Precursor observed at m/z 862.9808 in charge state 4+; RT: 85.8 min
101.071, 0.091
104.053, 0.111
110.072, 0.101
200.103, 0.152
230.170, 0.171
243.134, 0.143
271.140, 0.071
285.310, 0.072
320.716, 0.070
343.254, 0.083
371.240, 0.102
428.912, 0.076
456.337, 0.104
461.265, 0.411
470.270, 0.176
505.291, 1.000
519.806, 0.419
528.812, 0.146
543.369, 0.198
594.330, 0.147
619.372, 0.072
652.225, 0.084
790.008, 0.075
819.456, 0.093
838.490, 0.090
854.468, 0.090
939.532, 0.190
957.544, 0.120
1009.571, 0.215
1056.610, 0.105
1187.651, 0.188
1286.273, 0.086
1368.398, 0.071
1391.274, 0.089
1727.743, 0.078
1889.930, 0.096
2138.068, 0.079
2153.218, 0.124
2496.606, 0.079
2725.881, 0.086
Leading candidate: (+229.16)-LISPESTVMLLEAQAATGGIIDPHRNEK(+229.16)
P(correct): 90%
Modifications: a TMT 6/10/11-plex tag on the N-terminus and a TMT 6/10/11-plex tag on K28 | Elemental formula: C145[13C]8H256N38[15N]2O47S | Bond coverage: 8 of 27 | Protein: Desmoplakin (DSP, G1T4V7) | Location: 1978-2005 | Taxon: Oryctolagus cuniculus | Measured neutral mass: 3447.894 Da
Ion assignments:
* 505.291 = y6++
* 1009.571 = y6
* 543.369 = b3
* 939.532 = b7-H2O
* 1187.651 = b9
* 230.170 = tag ion
* 200.103 = int. AQ
* 243.134 = int. LE
* 957.544 = b7
* 104.053 = immonium M
* 1056.610 = b8
* 456.337 = b2
* 110.072 = immonium H
* 101.071 = immonium Q
* 854.468 = y14++
* 838.490 = b6-H2O
* 343.254 = b1
* 271.140 = int. AQA

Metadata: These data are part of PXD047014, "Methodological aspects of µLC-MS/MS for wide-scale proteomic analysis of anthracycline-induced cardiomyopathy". The biological source of the sample is Oryctolagus cuniculus. The study tests whether microflow LC-MS/MS can replace nanoflow LC-MS/MS for deep TMT-based proteomics, applied to rabbit left ventricular myocardium from severe daunorubicin-induced cardiomyopathy. Three daunorubicin-treated and three saline control rabbits were TMT-labelled, pooled, and analysed after 1D or 2D (high-pH fractionation) separation. Digestion was done with trypsin. Acquisition: HCD on Q Exactive.